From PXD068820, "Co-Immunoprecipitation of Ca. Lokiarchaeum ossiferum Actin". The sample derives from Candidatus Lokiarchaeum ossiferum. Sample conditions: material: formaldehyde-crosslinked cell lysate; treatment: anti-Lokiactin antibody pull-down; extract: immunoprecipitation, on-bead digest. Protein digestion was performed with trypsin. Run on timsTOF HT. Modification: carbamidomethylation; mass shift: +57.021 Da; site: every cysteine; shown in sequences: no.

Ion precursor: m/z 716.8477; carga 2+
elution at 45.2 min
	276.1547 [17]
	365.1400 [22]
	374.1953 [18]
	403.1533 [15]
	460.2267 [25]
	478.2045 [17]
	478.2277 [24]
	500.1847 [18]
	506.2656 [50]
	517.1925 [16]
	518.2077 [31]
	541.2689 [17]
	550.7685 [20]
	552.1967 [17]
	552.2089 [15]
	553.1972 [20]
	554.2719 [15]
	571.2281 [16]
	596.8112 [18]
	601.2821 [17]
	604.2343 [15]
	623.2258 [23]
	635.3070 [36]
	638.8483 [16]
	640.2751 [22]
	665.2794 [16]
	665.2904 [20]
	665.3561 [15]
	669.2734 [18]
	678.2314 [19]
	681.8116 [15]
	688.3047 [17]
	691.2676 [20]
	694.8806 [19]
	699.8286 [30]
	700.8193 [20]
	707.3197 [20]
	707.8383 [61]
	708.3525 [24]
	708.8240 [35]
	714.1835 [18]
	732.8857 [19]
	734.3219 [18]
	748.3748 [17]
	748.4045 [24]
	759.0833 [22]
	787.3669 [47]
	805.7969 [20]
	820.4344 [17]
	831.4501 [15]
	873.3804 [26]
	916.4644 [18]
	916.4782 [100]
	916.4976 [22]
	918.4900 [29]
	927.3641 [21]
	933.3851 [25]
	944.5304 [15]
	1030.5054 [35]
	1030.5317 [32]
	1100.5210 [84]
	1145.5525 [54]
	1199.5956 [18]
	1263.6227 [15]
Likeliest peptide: WTDNPALEMVEK
Chance of being right: 0.99
Also possible: none
Molecular formula: C63H97N15O21S; Precursor mass error: +7.3 ppm; Intensity explained: 26%; Organism: Candidatus Lokiarchaeum; Neutral mass: 1431.681 Da
Peak annotations:
	276.1547 [17] y2
	365.1400 [22] ?
	374.1953 [18] ?
	403.1533 [15] b3
	460.2267 [25] ?
	478.2045 [17] ?
	478.2277 [24] ?
	500.1847 [18] b4-17
	506.2656 [50] y4
	517.1925 [16] ?
	518.2077 [31] ?
	541.2689 [17] ?
	550.7685 [20] ?
	552.1967 [17] ?
	552.2089 [15] ?
	553.1972 [20] ?
	554.2719 [15] ?
	571.2281 [16] ?
	596.8112 [18] ?
	601.2821 [17] ?
	604.2343 [15] ?
	623.2258 [23] ?
	635.3070 [36] y5
	638.8483 [16] ?
	640.2751 [22] ?
	665.2794 [16] ?
	665.2904 [20] ?
	665.3561 [15] ?
	669.2734 [18] ?
	678.2314 [19] ?
	681.8116 [15] ?
	688.3047 [17] ?
	691.2676 [20] ?
	694.8806 [19] ?
	699.8286 [30] ?
	700.8193 [20] ?
	707.3197 [20] ?
	707.8383 [61] parent-18^2+
	708.3525 [24] ?
	708.8240 [35] ?
	714.1835 [18] ?
	732.8857 [19] ?
	734.3219 [18] ?
	748.3748 [17] ?
	748.4045 [24] y6
	759.0833 [22] ?
	787.3669 [47] ?
	805.7969 [20] ?
	820.4344 [17] ?
	831.4501 [15] ?
	873.3804 [26] ?
	916.4644 [18] ?
	916.4782 [100] y8
	916.4976 [22] ?
	918.4900 [29] ?
	927.3641 [21] ?
	933.3851 [25] ?
	944.5304 [15] ?
	1030.5054 [35] ?
	1030.5317 [32] y9
	1100.5210 [84] ?
	1145.5525 [54] y10
	1199.5956 [18] ?
	1263.6227 [15] ?